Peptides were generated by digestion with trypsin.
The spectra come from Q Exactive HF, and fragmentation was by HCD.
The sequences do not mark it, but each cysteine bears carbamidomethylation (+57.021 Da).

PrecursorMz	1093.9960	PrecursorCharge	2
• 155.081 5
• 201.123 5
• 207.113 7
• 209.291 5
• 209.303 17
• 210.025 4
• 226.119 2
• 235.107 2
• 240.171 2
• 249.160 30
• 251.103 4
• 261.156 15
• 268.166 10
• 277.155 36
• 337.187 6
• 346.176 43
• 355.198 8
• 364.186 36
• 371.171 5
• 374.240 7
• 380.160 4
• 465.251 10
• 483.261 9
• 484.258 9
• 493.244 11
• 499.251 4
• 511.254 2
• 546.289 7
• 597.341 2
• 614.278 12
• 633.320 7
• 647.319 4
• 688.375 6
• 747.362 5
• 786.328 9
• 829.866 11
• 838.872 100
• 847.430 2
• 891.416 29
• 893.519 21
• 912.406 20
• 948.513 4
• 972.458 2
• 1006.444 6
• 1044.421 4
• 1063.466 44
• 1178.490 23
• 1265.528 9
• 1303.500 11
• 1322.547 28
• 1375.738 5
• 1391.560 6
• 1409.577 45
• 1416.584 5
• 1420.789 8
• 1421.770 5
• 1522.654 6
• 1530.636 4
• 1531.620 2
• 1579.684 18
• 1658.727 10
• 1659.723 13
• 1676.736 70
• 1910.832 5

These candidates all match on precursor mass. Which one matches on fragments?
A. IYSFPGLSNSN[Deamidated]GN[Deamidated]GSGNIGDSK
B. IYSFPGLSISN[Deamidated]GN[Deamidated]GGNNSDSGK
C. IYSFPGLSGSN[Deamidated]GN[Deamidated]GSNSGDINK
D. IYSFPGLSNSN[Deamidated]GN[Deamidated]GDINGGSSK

(C)
The matched b and y ions number 13 for A, 11 for B, 21 for C and 12 for D.

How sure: confident
Ion assignments: y2 (261.156); y3 (374.240); y5 (546.289); y6 (633.320); y7 (747.362); y9 (891.416); y10 (1006.444); y11 (1063.466); y12 (1178.490); y13 (1265.528); y14 (1322.547); y15 (1409.577); y16 (1522.654); y17 (1579.684); y18 (1676.736); y18^2 (838.872); y19^2 (912.406); y20 (1910.832); b2 (277.155); b3 (364.186); b4 (511.254); y15-18 (1391.560); y18-18 (1658.727); y18-17 (1659.723); y18-18^2 (829.866); b3-18 (346.176); b4-18 (493.244); b6-18 (647.319); b8-18 (847.430); a2 (249.160); a4 (483.261); internal-PG (155.081); internal-LS (201.123); internal-SF-28 (207.113); internal-SF (235.107); internal-YS (251.103); internal-PGL (268.166); internal-PGLS (355.198); internal-PGLSGS (499.251)